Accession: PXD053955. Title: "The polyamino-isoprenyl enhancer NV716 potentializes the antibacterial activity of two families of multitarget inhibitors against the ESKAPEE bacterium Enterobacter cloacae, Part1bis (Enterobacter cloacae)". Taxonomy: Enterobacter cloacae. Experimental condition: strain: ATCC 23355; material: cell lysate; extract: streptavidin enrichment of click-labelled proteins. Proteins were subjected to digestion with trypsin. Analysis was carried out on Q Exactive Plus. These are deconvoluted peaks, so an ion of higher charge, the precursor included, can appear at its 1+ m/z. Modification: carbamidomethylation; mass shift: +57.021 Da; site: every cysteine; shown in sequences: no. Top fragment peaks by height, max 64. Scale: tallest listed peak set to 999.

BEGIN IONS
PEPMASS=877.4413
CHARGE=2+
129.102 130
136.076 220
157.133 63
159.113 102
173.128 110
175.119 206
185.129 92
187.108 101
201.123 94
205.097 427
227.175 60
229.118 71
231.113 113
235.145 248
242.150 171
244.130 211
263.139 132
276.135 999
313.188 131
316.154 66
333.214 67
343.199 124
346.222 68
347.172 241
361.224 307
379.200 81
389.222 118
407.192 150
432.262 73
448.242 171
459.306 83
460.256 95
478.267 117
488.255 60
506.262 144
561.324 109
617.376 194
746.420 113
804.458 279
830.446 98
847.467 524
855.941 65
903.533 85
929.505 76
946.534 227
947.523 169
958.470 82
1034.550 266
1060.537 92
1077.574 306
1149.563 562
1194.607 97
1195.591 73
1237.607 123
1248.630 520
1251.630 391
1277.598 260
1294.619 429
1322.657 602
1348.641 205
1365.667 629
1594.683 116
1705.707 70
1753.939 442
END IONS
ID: FGAIAGCMVTEGTIK(+43.01)R (confidence 90%)
Modified residues: carbamylation on K15 | Elemental formula: C74H124N22O23S2 | Precursor mass error: +1.7 ppm | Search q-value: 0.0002 | Neutral mass: 1752.868 Da | Order taken from the database: F1-G2, G12-T13
Peak identities: {"157.133": "internal-AI-CO", "173.128": "internal-VT-CO", "175.119": "y1", "185.129": "internal-AI", "201.123": "internal-VT", "205.097": "b2", "242.150": "internal-GAI", "276.135": "b3", "313.188": "internal-GAIA", "346.222": "y2", "361.224": "a4", "389.222": "b4", "432.262": "a5", "459.306": "y3", "460.256": "b5", "617.376": "y5", "746.420": "y6", "830.446": "y7-NH3", "847.467": "y7", "929.505": "y8-NH3", "946.534": "y8", "1060.537": "y9-NH3", "1077.574": "y9", "1237.607": "y10", "1277.598": "y11-NH3", "1294.619": "y11", "1348.641": "y12-NH3", "1365.667": "y12"}